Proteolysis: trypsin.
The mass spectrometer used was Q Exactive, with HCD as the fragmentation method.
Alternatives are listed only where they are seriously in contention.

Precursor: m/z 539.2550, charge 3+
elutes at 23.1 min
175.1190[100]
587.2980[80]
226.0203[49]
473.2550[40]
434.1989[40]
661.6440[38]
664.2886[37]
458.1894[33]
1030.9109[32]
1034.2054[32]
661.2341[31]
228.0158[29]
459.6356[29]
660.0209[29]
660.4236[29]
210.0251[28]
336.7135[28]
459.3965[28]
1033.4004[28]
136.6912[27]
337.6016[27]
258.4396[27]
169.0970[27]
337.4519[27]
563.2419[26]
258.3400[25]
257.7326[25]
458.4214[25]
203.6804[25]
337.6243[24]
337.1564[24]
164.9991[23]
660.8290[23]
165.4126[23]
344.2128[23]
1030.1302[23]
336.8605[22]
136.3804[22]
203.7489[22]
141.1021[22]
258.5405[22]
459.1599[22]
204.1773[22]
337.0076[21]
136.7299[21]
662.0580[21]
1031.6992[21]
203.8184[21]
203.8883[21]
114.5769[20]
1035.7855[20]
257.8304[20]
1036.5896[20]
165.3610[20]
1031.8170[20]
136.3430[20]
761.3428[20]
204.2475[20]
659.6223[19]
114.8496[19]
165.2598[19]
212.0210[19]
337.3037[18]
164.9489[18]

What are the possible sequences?
(tmt)-NENPNGPTEGSDR - 0.99

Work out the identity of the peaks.
175.1190 = y1; 344.2128 = b1; 434.1989 = y4; 458.1894 = y9-NH3++; 473.2550 = b2; 563.2419 = y5; 587.2980 = b3; 664.2886 = y6; 761.3428 = y7

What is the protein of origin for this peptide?
Lysophosphatidic acid receptor 1 (Lpar1, P61793), residues 331 to 343.